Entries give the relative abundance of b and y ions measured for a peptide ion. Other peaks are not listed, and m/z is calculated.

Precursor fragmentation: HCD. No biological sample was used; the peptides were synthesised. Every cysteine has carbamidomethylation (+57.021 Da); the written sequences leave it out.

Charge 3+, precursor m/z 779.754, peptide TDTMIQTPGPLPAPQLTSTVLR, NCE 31
* 507.8008:100 [y9++]
* 1014.5942:96 [y9+]
* 1182.6841:90 [y11+]
* 789.4828:46 [y7+]
* 676.3988:43 [y6+]
* 773.9512:35 [y15++]
* 449.1701:21 [b4+]
* 318.1296:20 [b3+]
* 175.1190:19 [y1+]
* 917.5414:19 [y8+]
* 575.3511:18 [y5+]
* 591.8457:18 [y11++]
* 824.4750:16 [y16++]
* 217.0819:15 [b2+]
* 791.3604:12 [b7+]
* 690.3127:12 [b6+]
* 1155.5714:11 [b11+]
* 1085.6313:11 [y10+]
* 488.3191:10 [y4+]
* 945.4346:7 [b9+]
* 562.2542:7 [b5+]
* 543.3193:7 [y10++]
* 387.2714:6 [y3+]
* 288.2030:5 [y2+]
* 1295.7682:3 [y12+]
* 459.2744:2 [y8++]
* 1546.8951:2 [y15+]
* 1323.6613:2 [b13+]
* 725.4248:1 [y14++]
* 1392.8209:1 [y13+]
* 888.4131:1 [b8+]

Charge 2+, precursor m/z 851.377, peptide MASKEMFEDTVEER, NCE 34
* 175.1190:100 [y1+]
* 1024.4581:81 [y8+]
* 633.3203:79 [y5+]
* 304.1616:70 [y2+]
* 877.3898:60 [y7+]
* 433.2041:55 [y3+]
* 748.3472:54 [y6+]
* 532.2725:22 [y4+]
* 1284.5413:8 [y10+]

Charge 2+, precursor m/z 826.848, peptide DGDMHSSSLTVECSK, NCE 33
* 1097.5143:100 [y10+]
* 523.2181:75 [y4+]
* 147.1128:57 [y1+]
* 1010.4823:55 [y9+]
* 288.0826:54 [b3+]
* 617.7902:51 [y11++]
* 394.1755:46 [y3+]
* 556.1820:41 [b5+]
* 234.1448:35 [y2+]
* 622.2865:26 [y5+]
* 930.3622:22 [b9+]
* 643.2141:22 [b6+]

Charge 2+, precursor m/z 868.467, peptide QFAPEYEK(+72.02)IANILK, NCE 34
* 347.1714:100 [b3+]
* 1389.7625:97 [y11+]
* 276.1343:91 [b2+]
* 147.1128:62 [y1+]
* 558.3610:62 [y5+]
* 1163.6670:53 [y9+]
* 260.1969:47 [y2+]
* 871.5612:40 [y7+]
* 671.4450:38 [y6+]
* 1000.6037:34 [y8+]
* 487.3239:30 [y4+]
* 1460.7996:21 [y12+]
* 695.3848:20 [y11++]
* 1292.7096:18 [y10+]
* 373.2809:12 [y3+]

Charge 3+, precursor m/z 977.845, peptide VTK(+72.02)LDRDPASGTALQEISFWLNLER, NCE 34
* 175.1190:100 [y1+]
* 1064.5524:80 [y8+]
* 1434.7375:60 [y11+]
* 977.5203:55 [y7+]
* 1177.6365:53 [y9+]
* 1306.6790:43 [y10+]
* 830.4519:42 [y6+]
* 201.1234:39 [b2+]
* 644.3726:39 [y5+]
* 531.2885:37 [y4+]
* 900.4785:26 [b7+]
* 1068.5684:26 [b9+]
* 1212.6219:22 [b11+]
* 1384.7067:21 [b13+]
* 304.1616:18 [y2+]
* 1497.7908:17 [b14+]
* 1313.6696:16 [b12+]
* 813.4283:15 [b15++]
* 1416.7300:15 [y24++]
* 514.3235:13 [b4+]

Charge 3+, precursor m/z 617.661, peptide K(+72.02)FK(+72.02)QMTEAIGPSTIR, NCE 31
* 630.3569:100 [y6+]
* 573.3355:60 [y5+]
* 175.1190:41 [y1+]
* 676.3665:24 [b4+]
* 743.4410:22 [y7+]
* 287.1714:20 [y5++]
* 807.4069:19 [b5+]
* 814.4781:17 [y8+]
* 908.4546:15 [b6+]
* 454.7310:13 [b6++]
* 1108.5343:11 [b8+]
* 338.6869:10 [b4++]
* 476.2827:10 [y4+]
* 782.3898:9 [b13++]
* 288.2030:9 [y2+]
* 548.3079:8 [b3+]
* 1037.4972:6 [b7+]
* 519.2523:6 [b7++]
* 404.2071:5 [b5++]
* 943.5208:5 [y9+]
* 1044.5684:3 [y10+]
* 554.7708:3 [b8++]
* 752.3954:2 [y13++]
* 389.2507:2 [y3+]
* 652.3373:2 [y12++]
* 731.8660:1 [b12++]

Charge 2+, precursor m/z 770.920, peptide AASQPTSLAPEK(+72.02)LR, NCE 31
* 1183.6681:100 [y10+]
* 714.4145:54 [y5+]
* 785.4516:40 [y6+]
* 143.0815:38 [b2+]
* 985.5677:18 [y8+]
* 898.5356:17 [y7+]
* 230.1135:11 [b3+]
* 1086.6154:11 [y9+]
* 175.1190:10 [y1+]
* 592.3377:10 [y10++]
* 488.3191:8 [y3+]
* 358.1721:6 [b4+]
* 288.2030:3 [y2+]
* 1053.5211:2 [b11+]
* 1311.7267:2 [y11+]
* 756.3887:2 [b8+]
* 827.4258:2 [b9+]
* 643.3046:2 [b7+]
* 617.3617:1 [y4+]
* 556.2725:1 [b6+]
* 735.4016:1 [y13++]
* 543.8113:1 [y9++]
* 1398.7587:1 [y12+]

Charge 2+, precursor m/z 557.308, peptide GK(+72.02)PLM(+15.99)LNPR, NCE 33
* 856.4709:100 [y7+]
* 428.7391:51 [y7++]
* 258.1448:27 [b2+]
* 646.3341:27 [y5+]
* 272.1717:18 [y2+]
* 499.2987:14 [y4+]
* 759.4182:13 [y6+]
* 175.1190:10 [y1+]
* 386.2146:6 [y3+]
* 380.2127:2 [y6++]
* 355.1976:2 [b3+]
* 615.3171:1 [b5+]
* 468.2816:1 [b4+]
* 323.6707:1 [y5++]

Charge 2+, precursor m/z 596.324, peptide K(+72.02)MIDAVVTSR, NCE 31
* 860.4836:100 [y8+]
* 747.3995:65 [y7+]
* 332.1638:46 [b2+]
* 632.3726:34 [y6+]
* 991.5241:24 [y9+]
* 462.2671:19 [y4+]
* 363.1987:14 [y3+]
* 445.2479:12 [b3+]
* 561.3355:11 [y5+]
* 175.1190:7 [y1+]
* 560.2748:4 [b4+]
* 262.1510:4 [y2+]
* 631.3120:3 [b5+]
* 730.3804:3 [b6+]
* 930.4965:1 [b8+]
* 430.7455:1 [y8++]
* 281.1714:1 [y5++]

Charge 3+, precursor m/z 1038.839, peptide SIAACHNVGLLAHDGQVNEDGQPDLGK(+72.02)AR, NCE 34
* 616.3777:100 [y5+]
* 175.1190:89 [y1+]
* 1013.5374:82 [y9+]
* 828.4574:82 [y7+]
* 201.1234:33 [b2+]
* 272.1605:33 [b3+]
* 910.4200:29 [b9+]

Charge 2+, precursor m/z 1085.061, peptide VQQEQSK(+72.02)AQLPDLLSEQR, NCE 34
* 957.5000:100 [y8+]
* 1269.6797:36 [y11+]
* 745.4203:34 [y6+]
* 1070.5841:29 [y9+]
* 175.1190:23 [y1+]
* 1198.6426:23 [y10+]
* 228.1343:21 [b2+]
* 519.2521:19 [y4+]
* 1556.8279:15 [y13+]
* 303.1775:15 [y2+]
* 1469.7958:12 [y12+]
* 632.3362:12 [y5+]
* 356.1928:9 [b3+]
* 485.2354:8 [b4+]
* 1684.8865:8 [y14+]
* 1813.9291:7 [y15+]

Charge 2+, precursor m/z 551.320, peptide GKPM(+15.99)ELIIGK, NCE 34
* 458.7622:100 [y8++]
* 204.1343:44 [y2+]
* 916.5172:44 [y8+]
* 186.1237:42 [b2+]
* 147.1128:40 [y1+]
* 317.2183:17 [y3+]
* 785.4226:11 [b7+]
* 819.4645:10 [y7+]
* 672.4291:8 [y6+]
* 543.3865:7 [y5+]
* 430.3024:5 [y4+]
* 672.3385:4 [b6+]
* 898.5067:4 [b8+]
* 522.8098:2 [y9++]